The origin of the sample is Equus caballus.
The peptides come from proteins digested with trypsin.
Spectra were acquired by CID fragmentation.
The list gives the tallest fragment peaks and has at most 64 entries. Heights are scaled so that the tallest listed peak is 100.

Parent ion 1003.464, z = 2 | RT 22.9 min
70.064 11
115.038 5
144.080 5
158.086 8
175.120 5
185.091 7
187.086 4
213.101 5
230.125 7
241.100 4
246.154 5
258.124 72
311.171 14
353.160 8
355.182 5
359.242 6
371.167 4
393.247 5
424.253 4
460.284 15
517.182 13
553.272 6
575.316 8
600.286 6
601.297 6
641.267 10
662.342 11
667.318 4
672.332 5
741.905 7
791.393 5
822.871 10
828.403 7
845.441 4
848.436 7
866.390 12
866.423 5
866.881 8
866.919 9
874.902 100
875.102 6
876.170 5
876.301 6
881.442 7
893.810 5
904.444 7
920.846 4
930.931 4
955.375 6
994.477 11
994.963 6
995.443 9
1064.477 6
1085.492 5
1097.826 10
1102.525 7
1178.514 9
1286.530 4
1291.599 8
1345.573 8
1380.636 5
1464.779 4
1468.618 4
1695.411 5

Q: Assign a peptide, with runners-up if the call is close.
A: AWPSWSLNC[Carbamidomethyl]QNSDTLAR, 99%

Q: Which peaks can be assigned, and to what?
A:
m/z 70.064: immonium P
m/z 175.120: y1
m/z 185.091: int(PS)
m/z 230.125: a2
m/z 246.154: y2
m/z 258.124: b2
m/z 355.182: b3
m/z 359.242: y3
m/z 460.284: y4
m/z 517.182: int(NC[Carbamidomethyl]QN)
m/z 575.316: y5
m/z 662.342: y6
m/z 828.403: b7
m/z 866.390: y15-17^2
m/z 874.902: y15^2
m/z 904.444: y8
m/z 994.477: parent-18^2
m/z 994.963: parent-17^2
m/z 1064.477: y9
m/z 1178.514: y10
m/z 1291.599: y11

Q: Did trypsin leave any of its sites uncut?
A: It has none.

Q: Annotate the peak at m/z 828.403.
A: The peak at m/z 828.403 comes from b7, that is, the first 7 residues (AWPSWSL), charge 1+.

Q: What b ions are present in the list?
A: b2, b3 and b7.